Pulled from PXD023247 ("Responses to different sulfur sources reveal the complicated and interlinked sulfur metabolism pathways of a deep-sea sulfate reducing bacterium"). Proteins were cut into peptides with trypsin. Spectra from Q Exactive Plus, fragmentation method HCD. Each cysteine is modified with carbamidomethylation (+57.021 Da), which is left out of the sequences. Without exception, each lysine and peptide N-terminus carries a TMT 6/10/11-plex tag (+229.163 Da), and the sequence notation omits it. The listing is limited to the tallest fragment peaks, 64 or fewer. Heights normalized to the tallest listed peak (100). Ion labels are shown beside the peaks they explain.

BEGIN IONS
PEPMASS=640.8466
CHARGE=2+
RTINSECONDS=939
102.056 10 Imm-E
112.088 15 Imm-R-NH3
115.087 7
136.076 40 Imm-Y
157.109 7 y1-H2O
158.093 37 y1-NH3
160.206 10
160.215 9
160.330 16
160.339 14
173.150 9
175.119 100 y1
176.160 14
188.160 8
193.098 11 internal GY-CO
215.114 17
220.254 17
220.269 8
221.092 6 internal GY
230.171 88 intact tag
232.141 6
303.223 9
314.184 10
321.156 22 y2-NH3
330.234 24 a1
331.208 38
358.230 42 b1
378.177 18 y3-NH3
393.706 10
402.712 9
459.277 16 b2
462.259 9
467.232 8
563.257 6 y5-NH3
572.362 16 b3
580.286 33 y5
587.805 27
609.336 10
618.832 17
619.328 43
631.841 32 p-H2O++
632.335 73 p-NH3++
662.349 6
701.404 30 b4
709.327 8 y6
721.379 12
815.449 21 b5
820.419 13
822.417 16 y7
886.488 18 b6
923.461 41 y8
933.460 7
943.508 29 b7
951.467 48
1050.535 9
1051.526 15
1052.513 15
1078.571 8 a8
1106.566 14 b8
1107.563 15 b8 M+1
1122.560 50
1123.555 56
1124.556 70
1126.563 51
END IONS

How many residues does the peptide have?
Residues: 9.

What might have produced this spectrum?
{"QTLENAGYR": "high, 99%"}

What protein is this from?
U32 family peptidase (E8L03_19440, A0ABX6NJX4), residues 700 to 708 (other genes whose proteins hold it: 1).

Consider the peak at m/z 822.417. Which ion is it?
That peak, m/z 822.417, is y7: the last 7 residues (LENAGYR), charge 1+.

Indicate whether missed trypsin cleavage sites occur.
No, none.

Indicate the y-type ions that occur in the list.
y1, y5, y6, y7 and y8.